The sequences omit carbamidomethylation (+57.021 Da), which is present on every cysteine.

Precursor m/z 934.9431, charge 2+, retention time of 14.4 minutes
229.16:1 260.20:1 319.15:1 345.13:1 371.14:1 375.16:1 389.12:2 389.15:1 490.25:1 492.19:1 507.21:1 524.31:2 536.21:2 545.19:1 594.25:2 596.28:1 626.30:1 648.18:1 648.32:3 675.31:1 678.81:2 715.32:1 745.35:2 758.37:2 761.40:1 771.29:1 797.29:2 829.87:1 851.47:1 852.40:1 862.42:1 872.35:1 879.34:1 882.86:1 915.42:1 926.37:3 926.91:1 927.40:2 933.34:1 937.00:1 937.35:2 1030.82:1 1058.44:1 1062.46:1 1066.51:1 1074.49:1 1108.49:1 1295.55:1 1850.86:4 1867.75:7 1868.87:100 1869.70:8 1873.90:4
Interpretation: FGSEDVEDTKLSADDLK
Conf.: 90%
Mods: none
Chemical formula: C79H125N19O33
Calculated mass: 1867.8687 Da
Mass error: +1.6 ppm
Share of listed intensity explained: 6%
Cleavages seen: 6 of 16
Protein: Pyruvate, phosphate dikinase (Amuc_1974, B2UNS1)
Species: Akkermansia muciniphila
Neutral mass: 1867.872 Da
Peak annotations: y6 648.32; b5 536.21; y4 490.25; b10 1108.49; y16-H2O^2 852.40; y2 260.20; b8 879.34; y7 761.40

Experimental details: Organism of origin: Akkermansia muciniphila ATCC BAA-835. Sample conditions: strain: ATCC BAA-835; treatment: monoculture; medium: BHI base medium; material: cell pellet; time: 24 h. The protein sample was treated with trypsin for digestion. What were the spectra measured on? timsTOF Pro.